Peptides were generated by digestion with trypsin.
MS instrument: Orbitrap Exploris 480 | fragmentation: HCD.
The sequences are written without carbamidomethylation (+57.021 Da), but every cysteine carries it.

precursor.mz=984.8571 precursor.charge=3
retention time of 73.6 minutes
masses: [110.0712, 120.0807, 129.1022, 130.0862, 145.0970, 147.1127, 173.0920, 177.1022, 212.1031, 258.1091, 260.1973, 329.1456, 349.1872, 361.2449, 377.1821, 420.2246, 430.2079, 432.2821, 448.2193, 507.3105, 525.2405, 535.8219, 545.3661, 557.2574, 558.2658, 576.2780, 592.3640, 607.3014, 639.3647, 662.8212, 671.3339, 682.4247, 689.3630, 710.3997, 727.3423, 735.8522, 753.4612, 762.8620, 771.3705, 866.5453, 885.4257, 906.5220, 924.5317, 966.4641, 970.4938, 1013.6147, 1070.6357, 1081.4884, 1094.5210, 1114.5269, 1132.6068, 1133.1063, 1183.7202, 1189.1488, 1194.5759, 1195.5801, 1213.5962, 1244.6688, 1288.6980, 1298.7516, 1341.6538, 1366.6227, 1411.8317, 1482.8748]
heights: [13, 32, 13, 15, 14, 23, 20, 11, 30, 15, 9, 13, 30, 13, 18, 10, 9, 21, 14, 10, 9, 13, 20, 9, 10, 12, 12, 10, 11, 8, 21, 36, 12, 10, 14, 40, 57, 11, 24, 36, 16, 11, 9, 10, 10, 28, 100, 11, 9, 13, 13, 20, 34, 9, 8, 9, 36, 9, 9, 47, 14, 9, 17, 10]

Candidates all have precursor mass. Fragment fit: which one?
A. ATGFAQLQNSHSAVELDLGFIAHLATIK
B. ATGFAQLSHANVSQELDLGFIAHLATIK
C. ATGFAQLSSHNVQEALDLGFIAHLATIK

Selected: C, ATGFAQLSSHNVQEALDLGFIAHLATIK. Matched ions (b and y): 27 for A, 27 for B and 33 for C.

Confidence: 99%
Annotation:
y10: 1070.6357
y7: 753.4612
y12: 1298.7516
b14 2+: 735.8522
y6: 682.4247
y8: 866.5453
b12: 1213.5962
y11: 1183.7202
Imm-F: 120.0807
b3-H2O: 212.1031
a4: 349.1872
y9: 1013.6147
b15 2+: 771.3705
y1: 147.1127
y4: 432.2821
b13 2+: 671.3339
y5: 545.3661
b2: 173.0920
y21 2+ M+1: 1133.1063
b4: 377.1821
y13: 1411.8317
b17 2+: 885.4257
internal-QE: 258.1091
y1-NH3: 130.0862
b14-NH3 2+: 727.3423
a2: 145.0970
b13: 1341.6538
b5: 448.2193
b11: 1114.5269
y10 2+: 535.8219
internal-QEA: 329.1456
y3: 361.2449
y1-H2O: 129.1022
y21 2+: 1132.6068
Imm-H: 110.0712
b6: 576.2780
y11 2+: 592.3640
b7: 689.3630
b15-NH3 2+: 762.8620
b12 2+: 607.3014
y9 2+: 507.3105
b6-H2O: 558.2658
a5: 420.2246
y14: 1482.8748
y24 2+: 1288.6980
y2: 260.1973
y22 2+: 1189.1488
y23-NH3 2+: 1244.6688
b5-H2O: 430.2079
b12-H2O: 1195.5801
b13-NH3 2+: 662.8212